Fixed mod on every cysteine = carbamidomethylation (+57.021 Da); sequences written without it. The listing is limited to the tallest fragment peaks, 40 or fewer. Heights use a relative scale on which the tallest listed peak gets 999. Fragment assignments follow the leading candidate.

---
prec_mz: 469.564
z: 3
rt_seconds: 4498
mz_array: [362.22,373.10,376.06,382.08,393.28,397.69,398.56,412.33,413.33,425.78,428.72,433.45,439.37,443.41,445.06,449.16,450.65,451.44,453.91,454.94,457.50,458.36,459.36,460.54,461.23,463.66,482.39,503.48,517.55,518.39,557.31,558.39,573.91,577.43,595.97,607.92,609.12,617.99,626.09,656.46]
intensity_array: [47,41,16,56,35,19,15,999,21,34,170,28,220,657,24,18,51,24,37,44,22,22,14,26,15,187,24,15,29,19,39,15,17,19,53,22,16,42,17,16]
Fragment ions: -
Candidates: not identified
Observed mass: 1405.670 Da

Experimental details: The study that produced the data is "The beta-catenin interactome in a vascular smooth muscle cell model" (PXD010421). The sample was prepared from Rattus norvegicus. NP-40 lysates immunoprecipitated with anti-beta-catenin or rabbit serum on agarose beads, ammonium hydroxide elution, DTT/iodoacetamide, trypsin digestion; nanoLC C18 60 min gradient, Orbitrap Elite, CID MS/MS in ion trap. Conditions of this sample: strain: A10 (ATCC CRL-1476); material: aortic vascular smooth muscle cells; medium: high glucose DMEM with 10% fetal bovine serum; treatment: rabbit serum control pull-down; extract: immunoprecipitate eluate. The proteins underwent trypsin digestion. Instrument: LTQ Orbitrap Elite, CID. Fragment masses are of low resolution, good to about 0.5 m/z.